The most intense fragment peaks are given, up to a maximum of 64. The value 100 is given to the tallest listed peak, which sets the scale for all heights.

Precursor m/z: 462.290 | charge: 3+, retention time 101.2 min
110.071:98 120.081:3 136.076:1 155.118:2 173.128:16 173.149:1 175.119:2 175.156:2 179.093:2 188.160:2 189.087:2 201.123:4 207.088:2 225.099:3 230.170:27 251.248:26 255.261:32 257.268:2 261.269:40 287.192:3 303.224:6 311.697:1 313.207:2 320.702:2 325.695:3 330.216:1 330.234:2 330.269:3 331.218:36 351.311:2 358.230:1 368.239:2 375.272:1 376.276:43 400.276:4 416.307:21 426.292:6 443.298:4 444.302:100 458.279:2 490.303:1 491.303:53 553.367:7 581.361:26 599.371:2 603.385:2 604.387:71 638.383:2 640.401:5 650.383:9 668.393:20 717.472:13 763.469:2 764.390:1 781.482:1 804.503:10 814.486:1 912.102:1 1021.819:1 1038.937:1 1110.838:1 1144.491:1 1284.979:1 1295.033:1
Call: (tmt)-TLHSILDK(tmt) - 0.99
PTMs: a TMT 6/10/11-plex tag on the N-terminus and a TMT 6/10/11-plex tag on K8 | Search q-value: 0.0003 | Source protein: Uncharacterized protein (MGAL_10B081893, A0A8B6C383) | Position in protein: 147-154 | Measured neutral mass: 1383.848 Da
Peak annotations:
  376.276 y1 +K(tmt)
  491.303 y2 +D
  604.387 y3 +L
  717.472 y4 +I
  804.503 y5 +S
  331.218 b1 +(tmt)-T
  444.302 b2 +L
  581.361 b3 +H
  668.393 b4 +S
  781.482 b5 +I
  426.292 b2-H2O
  650.383 b4-H2O
  325.695 b4-H2O(2+)
  763.469 b5-H2O
  303.224 a1
  416.307 a2
  553.367 a3
  640.401 a4
  173.128 internal SI-CO
  201.123 internal SI
  207.088 internal HS-H2O
  225.099 internal HS
  110.071 H immonium
  230.170 tag ion

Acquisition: The sample was prepared from Mytilus galloprovincialis. Conditions of this sample: run type: fraction series; material: gills; mixed conditions: control, solvent control (acetone) and TDCPP 10 µg/L at 7 and 28 days; extract: high pH reversed-phase peptide fraction; fraction: fraction 6. Enzyme used for proteolysis: trypsin. Measurements were performed with LTQ Orbitrap Elite as the instrument.